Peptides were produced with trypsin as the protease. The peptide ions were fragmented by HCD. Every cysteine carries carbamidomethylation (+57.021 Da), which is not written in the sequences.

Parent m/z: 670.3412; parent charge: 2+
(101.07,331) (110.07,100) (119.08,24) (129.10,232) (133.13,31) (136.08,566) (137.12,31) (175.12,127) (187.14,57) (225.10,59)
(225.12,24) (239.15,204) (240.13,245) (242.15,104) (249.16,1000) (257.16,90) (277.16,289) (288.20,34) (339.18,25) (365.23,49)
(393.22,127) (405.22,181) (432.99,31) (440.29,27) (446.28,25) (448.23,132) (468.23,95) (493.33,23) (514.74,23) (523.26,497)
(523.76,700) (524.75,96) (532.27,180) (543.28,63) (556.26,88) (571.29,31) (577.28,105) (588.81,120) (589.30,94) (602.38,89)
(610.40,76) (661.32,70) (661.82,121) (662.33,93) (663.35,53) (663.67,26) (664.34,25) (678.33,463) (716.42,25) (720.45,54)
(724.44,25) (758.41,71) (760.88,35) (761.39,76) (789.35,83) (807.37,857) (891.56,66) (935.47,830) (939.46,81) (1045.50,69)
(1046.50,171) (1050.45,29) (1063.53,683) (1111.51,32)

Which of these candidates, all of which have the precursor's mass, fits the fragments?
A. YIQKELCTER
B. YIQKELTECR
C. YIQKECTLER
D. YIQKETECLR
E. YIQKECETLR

Candidate D, YIQKETECLR.

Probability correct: 0.99
Fragment matches: 249.16 (a2) | 807.37 (y6) | 935.47 (y7) | 523.76 (y8-NH3++) | 1063.53 (y8) | 136.08 (imm Y) | 523.26 (y8-H2O++) | 678.33 (y5) | 101.07 (imm Q) | 277.16 (b2) | 405.22 (b3) | 532.27 (y8++) | 1046.50 (y8-NH3) | 448.23 (y3) | 175.12 (y1) | 661.82 (precursor-NH3++) | 588.81 (y9++) | 577.28 (y4) | 242.15 (int IQ) | 468.23 (y7++) | 257.16 (int QK) | 789.35 (y6-H2O) | 661.32 (precursor-H2O++) | 1045.50 (y8-H2O) | 288.20 (y2)